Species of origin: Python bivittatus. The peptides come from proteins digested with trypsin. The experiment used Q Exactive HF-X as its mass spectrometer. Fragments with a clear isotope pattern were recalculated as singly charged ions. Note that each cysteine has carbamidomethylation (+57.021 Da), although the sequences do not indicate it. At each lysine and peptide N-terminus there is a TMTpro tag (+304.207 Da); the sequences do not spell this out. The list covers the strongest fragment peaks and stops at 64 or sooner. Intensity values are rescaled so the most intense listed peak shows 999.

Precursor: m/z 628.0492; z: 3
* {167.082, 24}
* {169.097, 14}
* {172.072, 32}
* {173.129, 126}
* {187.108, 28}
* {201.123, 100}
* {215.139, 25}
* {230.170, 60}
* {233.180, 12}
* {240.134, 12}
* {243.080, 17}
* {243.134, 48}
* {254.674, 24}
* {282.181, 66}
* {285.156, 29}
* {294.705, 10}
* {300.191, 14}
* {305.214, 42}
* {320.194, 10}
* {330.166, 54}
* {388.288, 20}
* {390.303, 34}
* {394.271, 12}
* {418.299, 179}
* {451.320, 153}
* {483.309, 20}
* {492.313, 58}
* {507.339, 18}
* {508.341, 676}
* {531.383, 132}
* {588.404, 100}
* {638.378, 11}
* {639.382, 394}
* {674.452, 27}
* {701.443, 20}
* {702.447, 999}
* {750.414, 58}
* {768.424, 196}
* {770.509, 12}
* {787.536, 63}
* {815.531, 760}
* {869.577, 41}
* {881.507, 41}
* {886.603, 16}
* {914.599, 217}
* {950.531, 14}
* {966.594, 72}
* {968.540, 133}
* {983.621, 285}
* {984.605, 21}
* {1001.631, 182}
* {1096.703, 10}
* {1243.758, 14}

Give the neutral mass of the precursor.
From (m/z − 1.00728) × 3 we get 1881.126 Da.

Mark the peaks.
169.097 = internal VS-18 | 172.072 = internal GN | 173.129 = internal SL-28 | 187.108 = internal VS | 201.123 = internal SL | 215.139 = internal LE-28 | 243.134 = internal LE | 254.674 = y2^2 | 282.181 = internal LVS-18 | 285.156 = internal LGN | 300.191 = internal LVS | 305.214 = cleaved tag | 320.194 = y3^2 | 330.166 = internal SLE | 390.303 = a1 | 418.299 = b1 | 451.320 = y1 | 508.341 = y2 | 531.383 = b2 | 588.404 = b3 | 639.382 = y3 | 674.452 = a4 | 702.447 = b4 | 750.414 = y4-18 | 768.424 = y4 | 787.536 = a5 | 815.531 = b5 | 881.507 = y5 | 886.603 = a6 | 914.599 = b6 | 950.531 = y6-18 | 968.540 = y6 | 983.621 = b7-18 | 984.605 = b7-17 | 1001.631 = b7 | 1096.703 = b8-18 | 1243.758 = b9

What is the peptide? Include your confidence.
  ILGNLVSLEMGK - 99%

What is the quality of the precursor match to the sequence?
A theoretical m/z of 628.0491 puts the error at +0.2 ppm.

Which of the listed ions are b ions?
b1, b2, b3, b4, b5, b6, b7 and b9.

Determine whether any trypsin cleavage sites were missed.
No, none.